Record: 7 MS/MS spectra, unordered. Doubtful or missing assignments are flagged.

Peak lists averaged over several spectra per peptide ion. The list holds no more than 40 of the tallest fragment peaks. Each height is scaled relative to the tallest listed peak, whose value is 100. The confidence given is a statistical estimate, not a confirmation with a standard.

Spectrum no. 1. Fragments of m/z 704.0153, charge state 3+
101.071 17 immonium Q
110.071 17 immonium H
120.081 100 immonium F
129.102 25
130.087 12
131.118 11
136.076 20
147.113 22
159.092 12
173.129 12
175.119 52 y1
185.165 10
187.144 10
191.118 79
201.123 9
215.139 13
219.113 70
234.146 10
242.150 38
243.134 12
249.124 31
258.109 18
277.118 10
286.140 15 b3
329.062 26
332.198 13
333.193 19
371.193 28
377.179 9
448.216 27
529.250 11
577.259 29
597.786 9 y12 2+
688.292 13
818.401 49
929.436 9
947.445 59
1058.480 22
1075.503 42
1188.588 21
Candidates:
1. GDIVLVGFDPASGHEQQGAGR | 60%
2. none of these | 40%

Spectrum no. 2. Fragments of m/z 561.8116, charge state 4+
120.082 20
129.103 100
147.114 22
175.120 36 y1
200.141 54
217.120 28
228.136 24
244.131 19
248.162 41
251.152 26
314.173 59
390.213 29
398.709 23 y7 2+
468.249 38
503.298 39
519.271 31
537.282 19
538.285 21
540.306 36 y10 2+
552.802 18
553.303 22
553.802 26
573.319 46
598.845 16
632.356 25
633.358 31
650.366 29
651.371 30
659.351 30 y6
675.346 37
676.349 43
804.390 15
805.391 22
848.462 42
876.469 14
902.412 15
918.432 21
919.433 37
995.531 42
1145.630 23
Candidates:
1. WNIPSGTIPAKIGLHAVAQDR | 60%
2. none of these | 40%

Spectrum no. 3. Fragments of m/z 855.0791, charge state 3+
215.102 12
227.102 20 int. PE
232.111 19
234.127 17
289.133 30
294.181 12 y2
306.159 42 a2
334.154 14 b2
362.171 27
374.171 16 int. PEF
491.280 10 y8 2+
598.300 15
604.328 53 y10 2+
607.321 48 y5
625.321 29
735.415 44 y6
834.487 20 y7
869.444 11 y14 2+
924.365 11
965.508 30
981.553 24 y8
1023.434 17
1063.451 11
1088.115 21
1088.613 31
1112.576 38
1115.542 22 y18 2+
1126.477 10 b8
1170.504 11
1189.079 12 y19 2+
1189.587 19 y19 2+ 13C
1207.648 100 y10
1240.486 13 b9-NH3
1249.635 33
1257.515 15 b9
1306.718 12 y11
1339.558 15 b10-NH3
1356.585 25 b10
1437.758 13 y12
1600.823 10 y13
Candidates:
1. WFNTNYHYMVPEFVKGQQFK | 99%
PTMs: none
Chemical formula: C123H167N29O30S
Intensity explained: 62%
Protein: 5-methyltetrahydropteroyltriglutamate--homocysteine methyltransferase (metE, P25665)
Species: Escherichia coli

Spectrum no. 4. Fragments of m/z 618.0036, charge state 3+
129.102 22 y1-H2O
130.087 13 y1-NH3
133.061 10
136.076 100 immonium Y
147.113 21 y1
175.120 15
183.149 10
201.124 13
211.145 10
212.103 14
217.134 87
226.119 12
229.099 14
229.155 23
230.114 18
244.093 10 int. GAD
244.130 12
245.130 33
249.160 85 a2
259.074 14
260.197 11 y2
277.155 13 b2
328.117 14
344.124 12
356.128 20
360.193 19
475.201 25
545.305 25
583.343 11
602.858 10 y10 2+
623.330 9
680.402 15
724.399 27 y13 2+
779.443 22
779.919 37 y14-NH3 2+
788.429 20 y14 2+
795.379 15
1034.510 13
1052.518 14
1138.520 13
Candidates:
1. YIQGADVINRLGEYLK | 90%
PTMs: none
Chemical formula: C84H134N22O25
Intensity explained: 42%
Protein: Glycerol dehydrogenase (gldA, P0A9S5)
Species: Escherichia coli

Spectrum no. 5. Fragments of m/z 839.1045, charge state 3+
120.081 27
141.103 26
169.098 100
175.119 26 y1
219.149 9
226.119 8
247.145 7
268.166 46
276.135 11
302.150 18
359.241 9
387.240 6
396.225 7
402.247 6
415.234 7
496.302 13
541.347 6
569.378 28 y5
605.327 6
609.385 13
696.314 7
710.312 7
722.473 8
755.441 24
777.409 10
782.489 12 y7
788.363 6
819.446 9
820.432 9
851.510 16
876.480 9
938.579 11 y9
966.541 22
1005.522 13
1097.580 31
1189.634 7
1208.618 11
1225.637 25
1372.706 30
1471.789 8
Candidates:
1. C(cam)D(ph)LIADGIIGAVAEVGVNVPVVVR | 60%
2. none of these | 40%

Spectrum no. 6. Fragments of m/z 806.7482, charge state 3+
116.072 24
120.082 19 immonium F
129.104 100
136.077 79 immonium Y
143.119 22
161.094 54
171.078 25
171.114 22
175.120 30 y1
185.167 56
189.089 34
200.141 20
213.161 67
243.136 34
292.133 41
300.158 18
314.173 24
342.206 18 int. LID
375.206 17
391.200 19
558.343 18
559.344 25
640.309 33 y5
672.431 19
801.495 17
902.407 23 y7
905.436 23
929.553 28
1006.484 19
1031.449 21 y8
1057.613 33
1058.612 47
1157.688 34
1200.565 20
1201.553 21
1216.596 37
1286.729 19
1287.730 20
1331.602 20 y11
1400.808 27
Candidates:
1. VVVNYKGTLIDGKEFDNSYTR | 90%
PTMs: none
Chemical formula: C108H168N28O35
Intensity explained: 20%
Protein: FKBP-type peptidyl-prolyl cis-trans isomerase FkpA (fkpA, P45523)
Species: Escherichia coli

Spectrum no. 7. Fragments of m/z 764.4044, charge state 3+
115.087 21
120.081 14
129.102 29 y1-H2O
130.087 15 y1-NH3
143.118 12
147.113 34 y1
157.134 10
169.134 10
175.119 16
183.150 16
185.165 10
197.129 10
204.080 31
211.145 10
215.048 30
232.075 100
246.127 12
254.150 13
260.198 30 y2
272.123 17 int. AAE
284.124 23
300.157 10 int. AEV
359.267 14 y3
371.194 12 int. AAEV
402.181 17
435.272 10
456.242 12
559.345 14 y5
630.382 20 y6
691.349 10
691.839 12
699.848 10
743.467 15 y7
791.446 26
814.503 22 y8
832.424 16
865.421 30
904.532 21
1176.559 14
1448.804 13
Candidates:
1. ACIGIIT(sulf)NPVNTTVAIAAEVLK | 90%
PTMs: sulfation on T7
Chemical formula: C98H171N25O33S2
Intensity explained: 31%
Protein: Malate dehydrogenase (mdh, P61889)
Species: Escherichia coli

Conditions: Species sampled: Escherichia coli. Fragmented by HCD.